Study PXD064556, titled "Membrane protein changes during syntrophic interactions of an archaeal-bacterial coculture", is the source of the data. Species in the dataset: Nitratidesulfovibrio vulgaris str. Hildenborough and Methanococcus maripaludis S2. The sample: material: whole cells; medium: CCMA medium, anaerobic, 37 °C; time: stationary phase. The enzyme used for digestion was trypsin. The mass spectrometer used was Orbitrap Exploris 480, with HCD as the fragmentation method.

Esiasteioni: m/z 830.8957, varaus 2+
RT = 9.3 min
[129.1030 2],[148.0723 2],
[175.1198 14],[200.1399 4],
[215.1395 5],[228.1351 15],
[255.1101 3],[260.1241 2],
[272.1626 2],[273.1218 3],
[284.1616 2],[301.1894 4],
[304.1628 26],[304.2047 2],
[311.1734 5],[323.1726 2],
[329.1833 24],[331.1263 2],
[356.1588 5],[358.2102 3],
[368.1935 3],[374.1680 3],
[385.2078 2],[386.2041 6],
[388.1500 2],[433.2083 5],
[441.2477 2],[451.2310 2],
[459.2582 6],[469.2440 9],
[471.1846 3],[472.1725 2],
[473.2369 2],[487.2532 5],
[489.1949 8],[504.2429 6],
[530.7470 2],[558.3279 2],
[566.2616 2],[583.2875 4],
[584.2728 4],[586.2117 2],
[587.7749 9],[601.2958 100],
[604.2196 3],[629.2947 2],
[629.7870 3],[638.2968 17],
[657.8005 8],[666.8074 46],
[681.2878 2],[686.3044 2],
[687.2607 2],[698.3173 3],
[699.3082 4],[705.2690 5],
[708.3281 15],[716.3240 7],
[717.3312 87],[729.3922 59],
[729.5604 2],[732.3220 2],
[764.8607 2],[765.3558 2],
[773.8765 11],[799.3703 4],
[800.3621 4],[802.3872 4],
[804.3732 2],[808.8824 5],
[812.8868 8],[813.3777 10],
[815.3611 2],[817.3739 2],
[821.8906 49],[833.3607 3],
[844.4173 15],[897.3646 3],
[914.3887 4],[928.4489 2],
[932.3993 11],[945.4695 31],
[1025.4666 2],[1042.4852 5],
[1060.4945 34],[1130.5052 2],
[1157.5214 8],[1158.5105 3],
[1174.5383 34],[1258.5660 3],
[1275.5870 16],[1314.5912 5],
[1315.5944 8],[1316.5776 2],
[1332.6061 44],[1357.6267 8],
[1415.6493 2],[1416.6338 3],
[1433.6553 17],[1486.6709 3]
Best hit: GGITGTNDTDKPAEER
How sure: high, 99%
Also possible: none
Modifications: none
Explained intensity: 87%
From protein: Uncharacterized protein (DVU_1177, Q72CV6)
Location: 120-135
Species: Nitratidesulfovibrio vulgaris
Stretches of unproven order: none
Peak identities:
175.12  y1 +R
304.16  y2 +E
433.21  y3 +E
504.24  y4 +A
729.39  y6 +KP
844.42  y7 +D
945.47  y8 +T
473.24  y8^2
1174.54  y10 +ND
587.77  y10^2
1275.59  y11 +T
638.30  y11^2
1332.61  y12 +G
666.81  y12^2
1433.66  y13 +T
717.33  y13^2
773.88  y14^2 +I
802.39  y15^2 +G
228.14  b3 +GGI
329.18  b4 +T
386.20  b5 +G
487.25  b6 +T
601.30  b7 +N
716.32  b8 +D
817.37  b9 +T
932.40  b10 +D
1060.49  b11 +K
530.75  b11^2
1357.63  b14 +PAE
1486.67  b15 +E
928.45  y8-17
1258.57  y11-17
629.29  y11-18^2
629.79  y11-17^2
1314.59  y12-18
657.80  y12-18^2
1415.65  y13-18
1416.63  y13-17
708.33  y13-18^2
765.36  y14-17^2
311.17  b4-18
368.19  b5-18
469.24  b6-18
583.29  b7-18
584.27  b7-17
698.32  b8-18
914.39  b10-18
1042.49  b11-18
200.14  a3
301.19  a4
358.21  a5
459.26  a6
821.89  p-18^2
215.14  internal-IT
255.11  internal-GTN-18
260.12  internal-TGT
272.16  internal-GIT
273.12  internal-GTN
331.13  internal-TND
374.17  internal-TGTN
388.15  internal-GTND
1315.59  y12-18 iso1